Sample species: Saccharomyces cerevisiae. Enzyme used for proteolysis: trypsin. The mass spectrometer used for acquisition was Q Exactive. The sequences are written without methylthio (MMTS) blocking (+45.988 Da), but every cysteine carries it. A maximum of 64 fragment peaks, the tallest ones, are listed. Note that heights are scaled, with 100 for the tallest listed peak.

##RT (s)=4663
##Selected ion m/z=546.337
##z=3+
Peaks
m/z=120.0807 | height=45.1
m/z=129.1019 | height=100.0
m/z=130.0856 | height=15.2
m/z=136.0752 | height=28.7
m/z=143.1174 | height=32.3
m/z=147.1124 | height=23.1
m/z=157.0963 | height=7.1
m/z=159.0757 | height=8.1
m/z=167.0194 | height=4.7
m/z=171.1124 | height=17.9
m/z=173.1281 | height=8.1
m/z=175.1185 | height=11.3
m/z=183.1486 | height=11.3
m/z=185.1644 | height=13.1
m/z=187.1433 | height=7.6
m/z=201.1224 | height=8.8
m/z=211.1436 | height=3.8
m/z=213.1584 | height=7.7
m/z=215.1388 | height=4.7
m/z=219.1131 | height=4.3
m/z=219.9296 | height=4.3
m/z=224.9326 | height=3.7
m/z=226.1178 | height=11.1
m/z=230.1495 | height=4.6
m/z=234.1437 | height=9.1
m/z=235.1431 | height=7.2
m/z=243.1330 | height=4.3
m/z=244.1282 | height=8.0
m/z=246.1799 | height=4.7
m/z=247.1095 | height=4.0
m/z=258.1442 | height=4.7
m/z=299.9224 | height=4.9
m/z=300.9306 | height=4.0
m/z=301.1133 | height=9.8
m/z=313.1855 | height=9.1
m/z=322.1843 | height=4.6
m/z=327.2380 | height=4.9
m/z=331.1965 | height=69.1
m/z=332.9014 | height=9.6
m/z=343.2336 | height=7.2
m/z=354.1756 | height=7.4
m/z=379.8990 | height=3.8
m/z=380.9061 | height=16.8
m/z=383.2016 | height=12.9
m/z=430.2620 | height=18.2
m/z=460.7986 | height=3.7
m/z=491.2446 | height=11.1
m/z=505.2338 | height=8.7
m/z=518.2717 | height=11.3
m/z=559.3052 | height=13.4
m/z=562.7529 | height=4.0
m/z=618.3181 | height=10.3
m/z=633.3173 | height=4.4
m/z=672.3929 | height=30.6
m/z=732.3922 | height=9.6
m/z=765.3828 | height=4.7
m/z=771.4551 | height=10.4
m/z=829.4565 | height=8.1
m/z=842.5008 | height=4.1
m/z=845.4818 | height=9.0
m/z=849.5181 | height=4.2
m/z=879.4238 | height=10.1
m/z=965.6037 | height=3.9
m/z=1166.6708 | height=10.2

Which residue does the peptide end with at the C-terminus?
K, that is, lysine.

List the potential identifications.
KLTKPINAVIEVPSK (confidence 99%)

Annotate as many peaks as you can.
| m/z | ion |
|---|---|
| 129.1019 | y1-H2O |
| 331.1965 | y3 |
| 672.3929 | y6 |
| 147.1124 | y1 |
| 430.2620 | y4 |
| 130.0856 | y1-NH3 |
| 559.3052 | y5 |
| 771.4551 | y7 |
| 1166.6708 | y11 |
| 313.1855 | y3-H2O |
| 234.1437 | y2 |
| 343.2336 | b3 |
| 157.0963 | y3-H2O^2 |
| 849.5181 | b8-NH3 |
| 842.5008 | y8 |
| 965.6037 | b9 |

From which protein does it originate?
Protein SCP160 (SCP160, P06105), residues 173 to 187.

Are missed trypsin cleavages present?
Yes; the enzyme missed 1, after K1.